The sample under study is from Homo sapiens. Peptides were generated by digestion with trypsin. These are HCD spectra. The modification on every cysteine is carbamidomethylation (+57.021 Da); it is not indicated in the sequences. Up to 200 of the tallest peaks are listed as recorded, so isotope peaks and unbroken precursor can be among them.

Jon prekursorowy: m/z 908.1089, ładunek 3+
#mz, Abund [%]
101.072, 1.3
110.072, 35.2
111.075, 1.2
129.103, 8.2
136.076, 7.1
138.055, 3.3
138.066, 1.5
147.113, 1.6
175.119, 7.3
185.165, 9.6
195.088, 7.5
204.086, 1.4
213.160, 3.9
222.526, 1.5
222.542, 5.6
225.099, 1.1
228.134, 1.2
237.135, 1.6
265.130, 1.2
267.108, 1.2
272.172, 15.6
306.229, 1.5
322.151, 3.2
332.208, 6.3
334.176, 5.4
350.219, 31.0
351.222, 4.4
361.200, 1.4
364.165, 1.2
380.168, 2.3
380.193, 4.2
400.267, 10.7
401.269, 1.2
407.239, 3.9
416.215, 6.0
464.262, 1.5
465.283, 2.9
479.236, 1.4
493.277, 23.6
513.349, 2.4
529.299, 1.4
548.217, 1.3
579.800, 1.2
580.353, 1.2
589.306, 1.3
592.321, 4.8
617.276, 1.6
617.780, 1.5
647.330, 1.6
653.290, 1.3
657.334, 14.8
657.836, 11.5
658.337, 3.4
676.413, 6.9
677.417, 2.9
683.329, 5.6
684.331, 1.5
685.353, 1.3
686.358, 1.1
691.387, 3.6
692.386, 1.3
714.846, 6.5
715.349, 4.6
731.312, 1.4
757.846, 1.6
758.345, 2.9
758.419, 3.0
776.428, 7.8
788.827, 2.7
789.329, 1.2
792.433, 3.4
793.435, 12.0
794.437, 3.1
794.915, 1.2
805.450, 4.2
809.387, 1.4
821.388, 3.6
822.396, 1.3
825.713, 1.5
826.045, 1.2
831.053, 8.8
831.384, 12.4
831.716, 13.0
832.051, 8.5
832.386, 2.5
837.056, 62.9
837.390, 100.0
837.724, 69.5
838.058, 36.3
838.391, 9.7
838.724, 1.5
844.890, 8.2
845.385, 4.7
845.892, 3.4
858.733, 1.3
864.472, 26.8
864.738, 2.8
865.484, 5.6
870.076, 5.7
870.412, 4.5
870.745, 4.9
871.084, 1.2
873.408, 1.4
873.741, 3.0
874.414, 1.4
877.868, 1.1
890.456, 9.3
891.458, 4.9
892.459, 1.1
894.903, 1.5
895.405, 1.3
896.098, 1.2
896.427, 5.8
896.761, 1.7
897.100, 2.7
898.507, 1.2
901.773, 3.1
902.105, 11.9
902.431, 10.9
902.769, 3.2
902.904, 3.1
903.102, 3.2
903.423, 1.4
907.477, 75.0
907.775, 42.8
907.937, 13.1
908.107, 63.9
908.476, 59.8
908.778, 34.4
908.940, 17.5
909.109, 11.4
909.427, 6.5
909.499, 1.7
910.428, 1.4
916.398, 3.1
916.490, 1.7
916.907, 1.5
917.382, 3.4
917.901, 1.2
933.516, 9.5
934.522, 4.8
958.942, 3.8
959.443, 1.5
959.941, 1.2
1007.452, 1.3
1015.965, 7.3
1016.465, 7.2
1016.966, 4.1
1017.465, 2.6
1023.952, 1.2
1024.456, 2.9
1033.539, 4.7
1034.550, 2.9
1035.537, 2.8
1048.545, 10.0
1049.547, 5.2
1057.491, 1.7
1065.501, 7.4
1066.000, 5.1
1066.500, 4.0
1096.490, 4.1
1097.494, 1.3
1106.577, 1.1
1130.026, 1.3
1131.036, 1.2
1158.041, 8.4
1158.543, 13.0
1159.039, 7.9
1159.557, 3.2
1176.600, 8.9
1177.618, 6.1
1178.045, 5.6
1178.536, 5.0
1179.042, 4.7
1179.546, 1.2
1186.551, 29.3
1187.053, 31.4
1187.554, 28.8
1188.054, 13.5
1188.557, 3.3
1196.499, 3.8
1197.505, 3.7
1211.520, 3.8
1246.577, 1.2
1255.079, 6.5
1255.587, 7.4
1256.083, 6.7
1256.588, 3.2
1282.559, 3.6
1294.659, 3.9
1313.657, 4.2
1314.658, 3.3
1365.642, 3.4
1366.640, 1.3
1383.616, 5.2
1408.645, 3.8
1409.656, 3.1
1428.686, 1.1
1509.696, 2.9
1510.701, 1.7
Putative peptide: LVHGGQVNLDMEDHQDQEYIKPR selected as M+1 (probable)
Monoisotopic mass: 2720.2977 Da
Cleavages seen: 19 of 22
From protein: UBX domain-containing protein 2B (UBXN2B, Q14CS0)
Residues: 187-209
Residues whose order the peaks leave open: N8-D10, M11-E12
Peak identities: 837.390 = y21(3+) isotope; 837.724 = y21(3+) 2nd isotope; 908.107 = precursor(3+) isotope; 837.056 = y21(3+); 907.775 = precursor(3+); 838.058 = y21(3+) 3rd isotope; 110.072 = imm. H; 1187.053 = y20(2+) isotope; 350.219 = b3; 1186.551 = y20(2+); 1187.554 = y20(2+) 2nd isotope; 272.172 = y2; 657.334 = y10(2+); 1188.054 = y20(2+) 3rd isotope; 1158.543 = y19(2+) isotope; 902.105 = precursor-NH3(3+); 657.836 = y10(2+) isotope; 902.431 = precursor-NH3(3+) isotope; 400.267 = y3; 1048.545 = y8; 185.165 = a2; 933.516 = y7; 1176.600 = y9; 1158.041 = y19(2+); 844.890 = y13(2+); 1159.039 = y19(2+) 2nd isotope; 195.088 = HG internal; 1255.587 = y21(2+) isotope; 1065.501 = y17(2+); 1015.965 = y16(2+); 175.119 = y1; 1016.465 = y16(2+) isotope; 136.076 = imm. Y; 676.413 = y5; 1256.083 = y21(2+) 2nd isotope; 714.846 = y11(2+); 1255.079 = y21(2+); 332.208 = b3-H2O; 870.076 = y22(3+); 1178.045 = y20-NH3(2+); 1049.547 = y8 isotope; 1066.000 = y17(2+) isotope; 1178.536 = y20-NH3(2+) isotope; 870.745 = y22(3+) 2nd isotope; 934.522 = y7 isotope; 592.321 = b6; 1033.539 = b10; 845.385 = y13(2+) isotope; 1179.042 = y20-NH3(2+) 2nd isotope; 715.349 = y11(2+) isotope; 870.412 = y22(3+) isotope; 351.222 = b3 isotope; 1313.657 = y10; 805.450 = y6; 1016.966 = y16(2+) 2nd isotope; 1066.500 = y17(2+) 2nd isotope; 213.160 = b2; 407.239 = b4; 1408.645 = b13; 691.387 = b7; 845.892 = y13(2+) 2nd isotope; 658.337 = y10(2+) 2nd isotope; 1314.658 = y10 isotope; 1256.588 = y21(2+) 3rd isotope; 902.769 = precursor-NH3(3+) 2nd isotope; 903.102 = precursor-NH3(3+) 3rd isotope; 1409.656 = b13 isotope; 901.773 = precursor-H2O(3+); 677.417 = y5 isotope; 1034.550 = b10 isotope; 1017.465 = y16(2+) 3rd isotope; 513.349 = y4; 380.168 = HGGQ internal; 916.490 = y7-NH3; 237.135 = VH internal; 464.262 = b5; 894.903 = b16(2+); 692.386 = b7 isotope; 101.072 = imm. Q; 1007.452 = y16-NH3(2+); 895.405 = b16(2+) isotope; 1246.577 = y21-NH3(2+); 871.084 = y22(3+) 3rd isotope; 401.269 = y3 isotope; 1179.546 = y20-NH3(2+) 3rd isotope; 228.134 = QV internal; 111.075 = imm. H isotope; 579.800 = y9-H2O(2+); 1428.686 = y11